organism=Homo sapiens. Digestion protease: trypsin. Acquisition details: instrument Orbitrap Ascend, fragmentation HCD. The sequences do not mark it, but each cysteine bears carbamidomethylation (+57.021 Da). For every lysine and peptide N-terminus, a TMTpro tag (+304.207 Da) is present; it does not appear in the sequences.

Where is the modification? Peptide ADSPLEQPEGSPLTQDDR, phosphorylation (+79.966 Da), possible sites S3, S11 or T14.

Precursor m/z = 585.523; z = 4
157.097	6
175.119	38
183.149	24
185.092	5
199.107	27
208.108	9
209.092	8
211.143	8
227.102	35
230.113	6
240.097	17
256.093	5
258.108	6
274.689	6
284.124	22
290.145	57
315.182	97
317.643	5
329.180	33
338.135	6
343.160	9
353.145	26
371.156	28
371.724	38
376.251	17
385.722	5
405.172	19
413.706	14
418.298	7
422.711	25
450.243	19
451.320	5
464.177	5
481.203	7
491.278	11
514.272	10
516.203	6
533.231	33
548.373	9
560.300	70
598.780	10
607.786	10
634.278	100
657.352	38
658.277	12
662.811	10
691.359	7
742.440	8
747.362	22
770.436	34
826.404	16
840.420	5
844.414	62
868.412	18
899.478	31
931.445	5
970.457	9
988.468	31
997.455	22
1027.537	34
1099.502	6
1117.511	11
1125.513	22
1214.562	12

The modification is assigned to S3: ADS[+79.9663]PLEQPEGSPLTQDDR. S3 fits y9 at 988.468, b6 at 997.455 and b7 at 1125.513; the alternative, S11, fails to. S3 fits y5 at 634.278, y7 at 844.414 and y9 at 988.468; the alternative, T14, fails to.

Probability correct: 0.99
Matched peaks:
internal-SP-CO 157.097
y1 175.119
internal-PL-CO 183.149
internal-SP 185.092
internal-PE-CO 199.107
internal-PE-H2O 209.092
internal-PL 211.143
internal-PE 227.102
internal-TQ 230.113
internal-EQ-H2O 240.097
internal-EQ 258.108
internal-PEG 284.124
y2 290.145
y5²⁺ 317.643
internal-PEGS 371.156
b1 376.251
y3 405.172
y7-H2O²⁺ 413.706
y7²⁺ 422.711
b2 491.278
y4-NH3 516.203
y4 533.231
b3-H3PO4 560.300
y11-H2O²⁺ 598.780
y11²⁺ 607.786
y5 634.278
b4-H3PO4 657.352
b3 658.277
y12-H2O²⁺ 662.811
y6 747.362
b5-H3PO4 770.436
y7-H2O 826.404
a5 840.420
y7 844.414
b5 868.412
b6-H3PO4 899.478
y8 931.445
y9-H2O 970.457
y9 988.468
b6 997.455
b7-H3PO4 1027.537
y10-H2O 1099.502
y10 1117.511
b7 1125.513
y11 1214.562